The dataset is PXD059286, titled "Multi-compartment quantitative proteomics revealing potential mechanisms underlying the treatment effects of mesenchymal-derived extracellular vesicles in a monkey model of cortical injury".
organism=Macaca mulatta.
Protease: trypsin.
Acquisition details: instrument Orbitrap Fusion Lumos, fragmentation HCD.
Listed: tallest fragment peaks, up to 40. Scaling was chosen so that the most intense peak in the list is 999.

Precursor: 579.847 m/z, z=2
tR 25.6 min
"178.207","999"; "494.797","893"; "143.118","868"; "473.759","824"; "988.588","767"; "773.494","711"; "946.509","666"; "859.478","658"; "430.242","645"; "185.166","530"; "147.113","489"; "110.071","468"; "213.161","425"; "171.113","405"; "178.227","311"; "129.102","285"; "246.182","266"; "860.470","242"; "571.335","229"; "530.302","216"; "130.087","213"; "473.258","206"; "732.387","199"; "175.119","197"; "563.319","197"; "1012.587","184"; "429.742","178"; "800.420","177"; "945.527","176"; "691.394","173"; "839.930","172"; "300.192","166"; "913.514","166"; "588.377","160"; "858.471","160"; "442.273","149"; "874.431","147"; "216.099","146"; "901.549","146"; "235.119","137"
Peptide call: AVSQGKTAGLVK [near certain, 99%]
Modifications: none
Formula: C50H91N15O16
Calculated monoisotopic mass: 1157.6768 Da
Intensity explained: 50%
Observed mass: 1157.679 Da
Assigned peaks: 147.113: y1 | 246.182: y2 | 588.377: y6 | 773.494: y8 | 901.549: y9 | 988.588: y10 | 494.797: y10++ | 171.113: b2 | 800.420: b9 | 913.514: b10 | 1012.587: b11 | 129.102: y1-H2O | 130.087: y1-NH3 | 442.273: y9-H2O++ | 143.118: a2 | 571.335: precursor-NH3++ | 185.166: LV-CO internal | 213.161: LV internal | 216.099: SQ internal